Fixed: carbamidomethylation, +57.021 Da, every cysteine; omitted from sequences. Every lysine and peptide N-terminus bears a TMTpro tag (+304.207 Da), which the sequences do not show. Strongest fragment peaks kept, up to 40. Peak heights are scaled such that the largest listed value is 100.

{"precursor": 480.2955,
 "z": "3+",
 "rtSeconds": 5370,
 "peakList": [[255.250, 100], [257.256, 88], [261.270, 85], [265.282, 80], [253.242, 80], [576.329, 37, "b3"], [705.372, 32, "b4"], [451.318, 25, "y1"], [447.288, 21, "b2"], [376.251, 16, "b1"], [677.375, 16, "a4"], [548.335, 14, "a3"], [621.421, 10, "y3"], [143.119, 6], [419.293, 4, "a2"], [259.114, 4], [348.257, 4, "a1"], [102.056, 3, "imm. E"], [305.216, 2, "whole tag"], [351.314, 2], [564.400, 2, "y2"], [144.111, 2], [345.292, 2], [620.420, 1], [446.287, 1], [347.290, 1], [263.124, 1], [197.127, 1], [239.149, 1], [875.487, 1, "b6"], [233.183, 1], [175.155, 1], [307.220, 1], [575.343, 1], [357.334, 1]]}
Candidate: AAEEIGIK 0.99
PTMs: only the fixed ones | Chemical formula: C52[13C]14H113N11[15N]4O19 | Mass error: -2.9 ppm | Cleavages seen: 7 of 7 | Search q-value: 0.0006 | Precursor neutral mass: 1437.865 Da | Residues whose order the peaks leave open: none

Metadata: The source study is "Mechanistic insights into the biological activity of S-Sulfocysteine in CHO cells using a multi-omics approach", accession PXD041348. The sample originates from Cricetulus griseus. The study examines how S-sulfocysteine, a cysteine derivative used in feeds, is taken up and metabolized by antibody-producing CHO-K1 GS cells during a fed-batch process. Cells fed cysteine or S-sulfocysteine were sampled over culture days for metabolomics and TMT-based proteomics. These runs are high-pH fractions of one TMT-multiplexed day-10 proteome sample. Sample conditions: run type: fraction series; strain: CHO-K1 GS; material: cells; extract: tryptic peptides, high pH reversed-phase fraction; fraction: fraction 2. The proteins underwent trypsin digestion. Measured on timsTOF Pro.